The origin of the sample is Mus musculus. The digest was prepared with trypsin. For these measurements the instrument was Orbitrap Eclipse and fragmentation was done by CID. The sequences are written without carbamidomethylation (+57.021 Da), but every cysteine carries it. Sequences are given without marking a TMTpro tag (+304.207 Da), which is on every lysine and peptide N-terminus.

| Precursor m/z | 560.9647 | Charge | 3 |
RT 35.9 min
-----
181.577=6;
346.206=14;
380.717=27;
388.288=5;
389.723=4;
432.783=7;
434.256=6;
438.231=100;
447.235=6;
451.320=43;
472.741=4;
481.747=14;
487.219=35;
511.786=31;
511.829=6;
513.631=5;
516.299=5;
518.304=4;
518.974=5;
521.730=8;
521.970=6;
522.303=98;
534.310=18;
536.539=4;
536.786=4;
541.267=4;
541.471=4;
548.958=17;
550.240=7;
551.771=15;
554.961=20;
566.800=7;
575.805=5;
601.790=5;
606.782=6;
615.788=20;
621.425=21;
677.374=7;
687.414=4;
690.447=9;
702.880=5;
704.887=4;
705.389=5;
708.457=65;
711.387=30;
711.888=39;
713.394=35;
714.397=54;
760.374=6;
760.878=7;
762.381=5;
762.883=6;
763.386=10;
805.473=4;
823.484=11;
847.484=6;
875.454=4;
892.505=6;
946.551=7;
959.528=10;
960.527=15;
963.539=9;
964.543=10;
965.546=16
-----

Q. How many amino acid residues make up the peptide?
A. Number of residues: 9.

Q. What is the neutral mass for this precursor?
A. Subtract 1.00728 from the m/z and multiply the result by 3: 1679.872 Da.

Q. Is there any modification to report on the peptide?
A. Yes. Mods: phosphorylation on S4.

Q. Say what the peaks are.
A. y(1) +K (451.320); y(3) +GL (621.425); y(4) +S (708.457); y(5) +D (823.484); b(3)++ +RTE (346.206); b(5)++ +S(ph)D (487.219); b(8)++ +SGL (615.788); y(4)-H2O (690.447); y(5)-H2O (805.473); y(6)-H3PO4 (892.505); y(8)-H2O++ (601.790); b(4)-H3PO4++ (380.717); b(5)-H3PO4 (875.454); b(5)-H3PO4++ (438.231); b(6)-H3PO4++ (481.747); b(6)-H2O++ (521.730); b(7)-H2O++ (550.240); b(8)-H3PO4++ (566.800); b(8)-H2O++ (606.782); prec-H2O+++ (554.961)

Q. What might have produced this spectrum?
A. RTES(ph)DSGLK
P(correct): 98%

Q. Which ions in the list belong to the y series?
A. y1, y3, y4 and y5.

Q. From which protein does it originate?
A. A-kinase anchor protein 13 (Akap13, E9Q394), residues 2459 to 2467.